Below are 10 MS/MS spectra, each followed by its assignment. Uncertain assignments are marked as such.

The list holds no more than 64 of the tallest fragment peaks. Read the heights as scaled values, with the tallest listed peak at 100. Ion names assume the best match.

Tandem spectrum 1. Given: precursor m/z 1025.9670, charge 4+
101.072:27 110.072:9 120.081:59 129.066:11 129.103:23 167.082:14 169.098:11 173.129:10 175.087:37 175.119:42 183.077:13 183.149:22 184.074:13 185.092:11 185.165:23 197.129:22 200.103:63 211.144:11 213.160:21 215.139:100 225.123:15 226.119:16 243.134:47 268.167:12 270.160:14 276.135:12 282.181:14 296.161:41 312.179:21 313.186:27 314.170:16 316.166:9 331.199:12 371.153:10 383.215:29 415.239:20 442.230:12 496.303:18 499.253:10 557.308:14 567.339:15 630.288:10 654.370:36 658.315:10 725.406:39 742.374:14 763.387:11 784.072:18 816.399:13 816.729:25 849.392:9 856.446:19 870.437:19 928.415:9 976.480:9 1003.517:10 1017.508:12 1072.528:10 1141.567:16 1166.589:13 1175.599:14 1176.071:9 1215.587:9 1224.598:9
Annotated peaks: nothing assigned
Candidates: unassigned

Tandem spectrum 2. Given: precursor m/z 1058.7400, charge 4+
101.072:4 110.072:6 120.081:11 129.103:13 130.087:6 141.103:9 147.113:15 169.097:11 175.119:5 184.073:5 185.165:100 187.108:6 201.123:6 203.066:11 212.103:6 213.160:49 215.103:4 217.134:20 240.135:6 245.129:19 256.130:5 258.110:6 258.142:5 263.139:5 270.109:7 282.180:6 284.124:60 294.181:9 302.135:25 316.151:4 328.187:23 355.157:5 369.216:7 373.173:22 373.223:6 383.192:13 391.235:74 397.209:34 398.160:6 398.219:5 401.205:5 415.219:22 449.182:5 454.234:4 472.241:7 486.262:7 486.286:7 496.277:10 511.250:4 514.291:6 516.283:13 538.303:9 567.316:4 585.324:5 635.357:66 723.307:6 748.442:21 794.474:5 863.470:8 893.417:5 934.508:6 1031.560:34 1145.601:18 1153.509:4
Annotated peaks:
| m/z | ion |
|---|---|
| 147.113 | y1 +K |
| 294.181 | y2 +F |
| 391.235 | y3 +P |
| 538.303 | y4 +F |
| 635.357 | y5 +P |
| 748.442 | y6 +I |
| 863.470 | y7 +D |
| 934.508 | y8 +A |
| 1031.560 | y9 +P |
| 516.283 | y9++ |
| 1145.601 | y10 +N |
| 213.160 | b2 +IV |
| 328.187 | b3 +D |
| 415.219 | b4 +S |
| 514.291 | b5 +V |
| 585.324 | b6 +A |
| 129.103 | y1-H2O |
| 130.087 | y1-NH3 |
| 373.223 | y3-H2O |
| 397.209 | b4-H2O |
| 496.277 | b5-H2O |
| 567.316 | b6-H2O |
| 185.165 | a2 |
| 141.103 | AP-CO internal |
| 169.097 | AP internal |
| 187.108 | SV internal |
| 203.066 | DS internal |
| 212.103 | NP internal |
| 215.103 | VD internal |
| 217.134 | PF-CO internal |
| 245.129 | PF internal |
| 258.110 | QE internal |
| 270.109 | PGD internal |
| 284.124 | PAD internal |
| 302.135 | VDS internal |
| 373.173 | DSVA internal |
| 401.205 | VDSV internal |
| 101.072 | Imm-Q |
| 110.072 | Imm-H |
| 120.081 | Imm-F |
Candidates: {"IVDSVAPGDS[Phospho]ASHAGIES[Phospho]PSHSQLGGIQEVNPADIPFPFK selected as M+1": "20%", "IVDSVAPGDSAS[Phospho]HAGIES[Phospho]PSHSQLGGIQEVNPADIPFPFK selected as M+1": "15%", "IVDSVAPGDSASHAGIES[Phospho]PSHS[Phospho]QLGGIQEVNPADIPFPFK selected as M+1": "15%", "IVDSVAPGDSASHAGIES[Phospho]PS[Phospho]HSQLGGIQEVNPADIPFPFK selected as M+1": "15%"}
The site of the modification is ambiguous.

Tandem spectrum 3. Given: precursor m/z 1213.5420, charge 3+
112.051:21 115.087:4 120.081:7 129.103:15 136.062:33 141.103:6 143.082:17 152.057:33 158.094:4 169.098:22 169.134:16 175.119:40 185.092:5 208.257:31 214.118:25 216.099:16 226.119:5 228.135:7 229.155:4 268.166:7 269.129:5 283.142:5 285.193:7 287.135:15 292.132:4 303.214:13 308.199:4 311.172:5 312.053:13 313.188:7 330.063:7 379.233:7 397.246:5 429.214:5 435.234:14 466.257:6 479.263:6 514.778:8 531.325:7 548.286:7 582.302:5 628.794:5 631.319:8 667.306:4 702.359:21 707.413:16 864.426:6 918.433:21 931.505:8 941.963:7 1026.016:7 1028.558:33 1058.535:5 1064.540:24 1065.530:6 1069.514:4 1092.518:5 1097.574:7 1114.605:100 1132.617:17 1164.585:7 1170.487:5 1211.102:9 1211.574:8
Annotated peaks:
| m/z | ion |
|---|---|
| 175.119 | y1 +R |
| 303.214 | y2 +K |
| 531.325 | y4 +VE |
| 1064.540 | y9 |
| 941.963 | y17++ |
| 1026.016 | y19++ +PA |
| 216.099 | b2 +SQ |
| 287.135 | b3 +A |
| 429.214 | b5 +AA |
| 158.094 | y1-NH3 |
| 269.129 | b3-H2O |
Candidates: {"SQAAAASGASS[Phospho]PAPNAS[Phospho]PAPASSAYNKPYTGDVEKR selected as M+2": "25%", "SQAAAAS[Phospho]GASS[Phospho]PAPNASPAPASSAYNKPYTGDVEKR selected as M+2": "25%", "SQAAAASGAS[Phospho]S[Phospho]PAPNASPAPASSAYNKPYTGDVEKR selected as M+2": "15%", "SQAAAAS[Phospho]GASSPAPNAS[Phospho]PAPASSAYNKPYTGDVEKR selected as M+2": "10%"}
The site of the modification is ambiguous.

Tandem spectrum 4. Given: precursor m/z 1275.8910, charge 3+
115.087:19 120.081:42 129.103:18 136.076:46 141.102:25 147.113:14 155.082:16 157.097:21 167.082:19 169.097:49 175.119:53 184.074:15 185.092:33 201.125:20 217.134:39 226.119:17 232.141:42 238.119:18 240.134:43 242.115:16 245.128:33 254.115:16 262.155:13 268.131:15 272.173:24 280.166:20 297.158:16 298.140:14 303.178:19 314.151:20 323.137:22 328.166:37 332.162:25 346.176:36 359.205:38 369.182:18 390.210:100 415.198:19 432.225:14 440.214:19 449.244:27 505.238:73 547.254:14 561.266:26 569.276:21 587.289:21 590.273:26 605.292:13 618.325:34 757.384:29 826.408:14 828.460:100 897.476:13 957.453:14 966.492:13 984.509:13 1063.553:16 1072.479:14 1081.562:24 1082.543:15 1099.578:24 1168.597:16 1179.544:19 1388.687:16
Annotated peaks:
| m/z | ion |
|---|---|
| 175.119 | y1 +R |
| 232.141 | y2 +G |
| 303.178 | y3 +A |
| 390.210 | y4 +S |
| 505.238 | y5 +D |
| 618.325 | y6 +L |
| 828.460 | y8 +PL |
| 1179.544 | y11 +PSS[Phospho] |
| 590.273 | y11++ |
| 605.292 | b6 |
| 897.476 | y9-H3PO4 |
| 449.244 | y9-H3PO4++ |
| 984.509 | y10-H3PO4 |
| 1081.562 | y11-H3PO4 |
| 1168.597 | y12-H3PO4 |
| 1388.687 | y14-H3PO4 |
| 155.082 | b2-H2O |
| 242.115 | b3-H2O |
| 587.289 | b6-H2O |
| 141.102 | PA-CO internal |
| 157.097 | SP-CO internal |
| 167.082 | SP-H2O internal |
| 169.097 | PA internal |
| 185.092 | SP internal |
| 217.134 | PF-CO internal |
| 240.134 | PAA internal |
| 245.128 | PF internal |
| 297.158 | PAAG internal |
| 314.151 | SPF-H2O internal |
| 328.166 | PFT-H2O internal |
| 332.162 | SPF internal |
| 346.176 | PFT internal |
| 440.214 | PSSPA internal |
| 547.254 | PAAGYS internal |
| 120.081 | Imm-F |
| 136.076 | Imm-Y |
Candidates: {"ATSPFTPTS[Phospho]PFSYGGYSPSSPAAGYSPSS[Phospho]PLLDSAGR selected as M+1": "35%", "ATSPFTPTSPFSYGGYSPSS[Phospho]PAAGYSPSS[Phospho]PLLDSAGR selected as M+1": "15%", "ATSPFTPTSPFSYGGYS[Phospho]PSSPAAGYSPSS[Phospho]PLLDSAGR selected as M+1": "15%", "ATSPFTPTSPFS[Phospho]YGGYSPSSPAAGYSPSS[Phospho]PLLDSAGR selected as M+1": "5%"}
The site of the modification is ambiguous.

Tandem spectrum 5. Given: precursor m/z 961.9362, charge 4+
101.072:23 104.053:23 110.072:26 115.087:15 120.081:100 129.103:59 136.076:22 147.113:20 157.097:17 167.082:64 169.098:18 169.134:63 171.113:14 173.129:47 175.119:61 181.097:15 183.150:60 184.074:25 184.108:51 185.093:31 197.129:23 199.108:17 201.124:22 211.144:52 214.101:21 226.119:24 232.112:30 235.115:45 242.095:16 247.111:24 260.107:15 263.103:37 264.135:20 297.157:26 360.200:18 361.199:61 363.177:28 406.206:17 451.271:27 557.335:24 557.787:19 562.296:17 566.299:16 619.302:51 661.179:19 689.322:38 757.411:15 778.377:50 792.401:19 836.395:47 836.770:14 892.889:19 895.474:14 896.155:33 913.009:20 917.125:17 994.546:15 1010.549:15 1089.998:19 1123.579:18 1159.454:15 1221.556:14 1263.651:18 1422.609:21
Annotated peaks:
| m/z | ion |
|---|---|
| 175.119 | y1 +R |
| 406.206 | y4 +GSS |
| 689.322 | y7 +PGE |
| 836.395 | y8 +F |
| 1422.609 | y13 |
| 892.889 | y16++ +PHQ |
| 1089.998 | y20++ |
| 1221.556 | b10 |
| 297.157 | b3-H3PO4 |
| 895.474 | b8-H3PO4 |
| 994.546 | b9-H3PO4 |
| 1123.579 | b10-H3PO4 |
| 562.296 | b10-H3PO4++ |
| 363.177 | PHQ internal |
| 101.072 | Imm-Q |
| 104.053 | Imm-M |
| 110.072 | Imm-H |
| 120.081 | Imm-F |
Candidates: {"S[Phospho]LNVVRDEVEM[Oxidation]TPVPSPLPHQPNEMDFPGEGSSR selected as M+1": "90%"}
From protein: Phospholipid-transporting ATPase (NCU07443, Q7SF11)
Species: Neurospora crassa

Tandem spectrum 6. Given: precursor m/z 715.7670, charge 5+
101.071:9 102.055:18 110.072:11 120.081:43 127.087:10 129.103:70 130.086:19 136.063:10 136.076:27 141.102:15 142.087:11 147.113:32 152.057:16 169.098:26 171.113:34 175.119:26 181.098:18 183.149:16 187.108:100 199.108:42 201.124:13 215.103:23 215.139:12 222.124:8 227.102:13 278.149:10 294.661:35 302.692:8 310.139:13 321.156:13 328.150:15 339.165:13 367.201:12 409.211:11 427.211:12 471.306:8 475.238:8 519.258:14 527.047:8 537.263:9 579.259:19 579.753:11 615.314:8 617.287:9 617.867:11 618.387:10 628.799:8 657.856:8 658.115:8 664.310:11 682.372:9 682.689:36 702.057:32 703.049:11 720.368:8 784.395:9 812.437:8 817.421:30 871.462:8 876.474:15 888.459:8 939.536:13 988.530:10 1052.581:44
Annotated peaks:
| m/z | ion |
|---|---|
| 147.113 | y1 +K |
| 939.536 | y17++ |
| 1052.581 | y19++ +PE |
| 702.057 | y19+++ |
| 876.474 | y24+++ |
| 215.103 | b2 +DV |
| 129.103 | y1-H2O |
| 130.086 | y1-NH3 |
| 201.124 | y2-NH3 |
| 187.108 | a2 |
| 310.139 | PTE-H2O internal |
| 328.150 | PTE internal |
| 101.071 | Imm-Q |
| 102.055 | Imm-E |
Candidates: {"DVPT[Phospho]PASTPPPTEVPETLVQSDNRPRPLVSPAK selected as M+2": "25%", "DVPTPAST[Phospho]PPPTEVPETLVQSDNRPRPLVSPAK selected as M+2": "25%", "DVPTPAS[Phospho]TPPPTEVPETLVQSDNRPRPLVSPAK selected as M+2": "10%"}
The site of the modification is ambiguous.

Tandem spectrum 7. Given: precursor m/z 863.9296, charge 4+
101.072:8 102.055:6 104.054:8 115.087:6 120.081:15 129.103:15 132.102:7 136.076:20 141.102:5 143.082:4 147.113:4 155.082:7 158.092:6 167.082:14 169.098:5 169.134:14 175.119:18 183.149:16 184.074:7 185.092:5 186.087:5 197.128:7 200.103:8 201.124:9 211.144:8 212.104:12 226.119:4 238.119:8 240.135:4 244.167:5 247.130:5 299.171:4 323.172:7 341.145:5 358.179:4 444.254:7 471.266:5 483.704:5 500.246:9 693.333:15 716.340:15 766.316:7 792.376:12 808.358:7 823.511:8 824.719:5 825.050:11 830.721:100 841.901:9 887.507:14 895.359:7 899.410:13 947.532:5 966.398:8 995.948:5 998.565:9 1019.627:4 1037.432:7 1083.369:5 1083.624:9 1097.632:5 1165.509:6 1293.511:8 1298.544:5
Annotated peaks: nothing assigned
Candidates: unassigned

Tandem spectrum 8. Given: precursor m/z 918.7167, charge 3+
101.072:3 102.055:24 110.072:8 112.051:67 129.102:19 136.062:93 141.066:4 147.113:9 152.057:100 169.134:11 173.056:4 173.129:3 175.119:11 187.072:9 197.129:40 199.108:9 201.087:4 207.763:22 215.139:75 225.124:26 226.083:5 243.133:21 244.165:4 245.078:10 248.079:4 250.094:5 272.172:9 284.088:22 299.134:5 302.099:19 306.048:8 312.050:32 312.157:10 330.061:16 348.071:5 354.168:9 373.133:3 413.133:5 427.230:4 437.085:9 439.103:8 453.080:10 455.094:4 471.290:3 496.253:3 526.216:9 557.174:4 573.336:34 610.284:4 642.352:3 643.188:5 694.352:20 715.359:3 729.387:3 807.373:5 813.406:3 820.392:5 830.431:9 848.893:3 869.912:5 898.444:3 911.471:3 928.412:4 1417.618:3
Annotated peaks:
| m/z | ion |
|---|---|
| 147.113 | y1 +K |
| 573.336 | y5 |
| 928.412 | y8 +TSS[Phospho] |
| 1417.618 | y13 |
| 807.373 | y15++ +PV |
| 243.133 | b2 +EL |
| 129.102 | y1-H2O |
| 642.352 | y6-H3PO4 |
| 729.387 | y7-H3PO4 |
| 830.431 | y8-H3PO4 |
| 848.893 | y16-H3PO4++ |
| 225.124 | b2-H2O |
| 354.168 | b3-H2O |
| 526.216 | b5-H2O |
| 102.055 | a1 |
| 215.139 | a2 |
| 284.088 | EGD-H2O internal |
| 299.134 | PSN internal |
| 302.099 | EGD internal |
| 312.157 | PVD internal |
| 373.133 | GDEA internal |
| 427.230 | PSNK internal |
Candidates: {"ELEGDEAGTGT[Phospho]PVDTSSVTSS[Phospho]PSNKK selected as M+1": "75%", "ELEGDEAGTGT[Phospho]PVDTSSVTS[Phospho]SPSNKK selected as M+1": "10%"}
The site of the modification is ambiguous.
From protein: Translocation protein (NCU02681, Q7SH48)
Species: Neurospora crassa

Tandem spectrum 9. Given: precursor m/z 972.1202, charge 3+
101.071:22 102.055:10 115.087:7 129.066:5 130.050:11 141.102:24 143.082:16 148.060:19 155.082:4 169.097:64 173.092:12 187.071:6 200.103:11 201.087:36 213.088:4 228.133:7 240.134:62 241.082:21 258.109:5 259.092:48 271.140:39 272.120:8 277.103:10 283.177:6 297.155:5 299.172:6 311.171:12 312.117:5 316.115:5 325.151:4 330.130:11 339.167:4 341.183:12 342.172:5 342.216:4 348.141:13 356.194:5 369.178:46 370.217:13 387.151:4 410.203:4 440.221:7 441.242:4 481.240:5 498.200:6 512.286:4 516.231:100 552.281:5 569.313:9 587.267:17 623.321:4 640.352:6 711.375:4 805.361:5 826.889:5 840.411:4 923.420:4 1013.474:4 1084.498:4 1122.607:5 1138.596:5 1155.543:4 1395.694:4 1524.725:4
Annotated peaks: nothing assigned
Candidates: unassigned

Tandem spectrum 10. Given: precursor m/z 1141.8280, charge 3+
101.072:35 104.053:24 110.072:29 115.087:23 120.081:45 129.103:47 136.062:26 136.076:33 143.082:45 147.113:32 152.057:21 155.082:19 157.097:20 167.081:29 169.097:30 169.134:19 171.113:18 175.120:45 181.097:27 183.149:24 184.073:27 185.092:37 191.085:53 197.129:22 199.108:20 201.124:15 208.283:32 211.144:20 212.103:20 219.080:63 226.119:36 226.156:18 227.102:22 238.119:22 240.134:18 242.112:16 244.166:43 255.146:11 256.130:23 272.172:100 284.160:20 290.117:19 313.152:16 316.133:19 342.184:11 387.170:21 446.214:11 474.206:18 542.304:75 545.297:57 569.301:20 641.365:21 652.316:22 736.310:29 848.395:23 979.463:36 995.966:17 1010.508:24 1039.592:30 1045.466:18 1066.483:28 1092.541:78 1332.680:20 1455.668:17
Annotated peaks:
| m/z | ion |
|---|---|
| 175.120 | y1 +R |
| 272.172 | y2 +P |
| 652.316 | y5 +HNE |
| 979.463 | y8 +PTE |
| 1066.483 | y9 +S |
| 848.395 | y15++ |
| 995.966 | y18++ +PPT |
| 219.080 | b2 +SM |
| 290.117 | b3 +A |
| 387.170 | b4 +P |
| 474.206 | b5 +S |
| 255.146 | y2-NH3 |
| 191.085 | a2 |
| 238.119 | APS-H2O internal |
| 242.112 | PGS internal |
| 256.130 | APS internal |
| 313.152 | QSP internal |
| 316.133 | PSM internal |
| 101.072 | Imm-Q |
| 104.053 | Imm-M |
| 110.072 | Imm-H |
| 136.076 | Imm-Y |
Candidates: {"SMAPSMASASGMRS[Phospho]PPTPGSPYQSPTEHNEPR selected as M+1": "45%", "SMAPSMAS[Phospho]ASGMRSPPTPGSPYQSPTEHNEPR selected as M+1": "25%", "SMAPSMASAS[Phospho]GMRSPPTPGSPYQSPTEHNEPR selected as M+1": "15%", "SMAPS[Phospho]MASASGMRSPPTPGSPYQSPTEHNEPR selected as M+1": "5%"}
The site of the modification is ambiguous.
From protein: Glucan synthesis regulatory protein (cot-2, P38678)
Species: Neurospora crassa

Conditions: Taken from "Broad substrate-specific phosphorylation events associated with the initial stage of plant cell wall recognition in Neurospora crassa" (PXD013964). Sample species: Neurospora crassa. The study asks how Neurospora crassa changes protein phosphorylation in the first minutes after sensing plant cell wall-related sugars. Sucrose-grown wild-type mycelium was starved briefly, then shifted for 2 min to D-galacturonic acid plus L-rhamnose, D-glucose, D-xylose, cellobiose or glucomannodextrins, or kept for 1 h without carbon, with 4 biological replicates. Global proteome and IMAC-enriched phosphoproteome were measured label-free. Digest: trypsin. Acquisition instrument: Q Exactive.